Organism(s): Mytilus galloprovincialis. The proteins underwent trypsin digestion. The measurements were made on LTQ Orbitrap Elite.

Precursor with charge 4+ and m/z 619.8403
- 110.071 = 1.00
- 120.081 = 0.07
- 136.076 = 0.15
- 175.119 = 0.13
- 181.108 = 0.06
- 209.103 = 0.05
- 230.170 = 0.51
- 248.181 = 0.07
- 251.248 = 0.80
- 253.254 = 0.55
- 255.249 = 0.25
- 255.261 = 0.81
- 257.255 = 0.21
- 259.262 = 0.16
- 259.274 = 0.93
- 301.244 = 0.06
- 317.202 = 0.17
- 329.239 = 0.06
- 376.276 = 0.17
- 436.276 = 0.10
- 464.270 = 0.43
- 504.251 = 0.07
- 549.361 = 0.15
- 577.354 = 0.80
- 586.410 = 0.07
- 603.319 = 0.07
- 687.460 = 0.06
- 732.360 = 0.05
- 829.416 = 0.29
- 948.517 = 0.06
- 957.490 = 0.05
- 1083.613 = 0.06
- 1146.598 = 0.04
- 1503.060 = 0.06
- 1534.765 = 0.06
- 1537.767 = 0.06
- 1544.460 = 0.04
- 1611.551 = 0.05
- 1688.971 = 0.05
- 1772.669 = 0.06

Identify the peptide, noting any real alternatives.
[TMT6plex]-SFLHAYLDK[TMT6plex]NPEVSNQR
Confidence: very high

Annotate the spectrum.
110.071 (Imm-H), 120.081 (Imm-F), 136.076 (Imm-Y), 175.119 (y1), 230.170 (whole tag), 317.202 (b1), 436.276 (a2), 464.270 (b2), 504.251 (y4), 549.361 (a3), 577.354 (b3), 603.319 (y5), 732.360 (y6), 829.416 (y7), 948.517 (b6)